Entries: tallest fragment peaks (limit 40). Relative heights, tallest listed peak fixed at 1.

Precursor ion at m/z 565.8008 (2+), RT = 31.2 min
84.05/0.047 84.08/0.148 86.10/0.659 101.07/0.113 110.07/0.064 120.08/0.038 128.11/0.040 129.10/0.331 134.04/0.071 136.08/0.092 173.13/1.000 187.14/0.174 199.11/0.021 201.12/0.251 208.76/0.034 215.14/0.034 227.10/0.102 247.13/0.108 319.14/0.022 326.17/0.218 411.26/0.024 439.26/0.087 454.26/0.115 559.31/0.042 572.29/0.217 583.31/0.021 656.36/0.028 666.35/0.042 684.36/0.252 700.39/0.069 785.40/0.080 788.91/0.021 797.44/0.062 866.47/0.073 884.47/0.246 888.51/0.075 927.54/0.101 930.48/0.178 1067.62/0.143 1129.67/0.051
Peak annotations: 134.04 is y1 +D; 247.13 is y2 +I; 572.29 is y5 +PEV; 700.39 is y6 +K; 930.48 is y8 +TE; 201.12 is b2 +TV; 559.31 is b5 +TEK; 656.36 is b6 +P; 785.40 is b7 +E; 884.47 is b8 +V; 866.47 is b8-H2O; 173.13 is a2; 199.11 is int. PE-CO; 227.10 is int. PE; 326.17 is int. PEV; 439.26 is int. PEVI; 454.26 is int. KPEV; 84.05 is imm(E-H2O); 84.08 is imm(K-NH3); 86.10 is imm(L/I)
What it could be:
- TVTEKPEVID | near certain, 99%
Molecular formula: C49H83N11O19
Monoisotopic mass: 1129.5867 Da
Error: +0.3 ppm
Backbone bonds with an ion: 7 of 9

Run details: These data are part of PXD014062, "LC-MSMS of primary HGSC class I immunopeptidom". Source species: Homo sapiens. Recorded for this sample: material: ovarian tumor tissue; clinical group: high-grade serous ovarian carcinoma; extract: MHC class I immunoprecipitated peptides (W6/32). Undigested sample; no protease applied. Acquired on Q Exactive HF.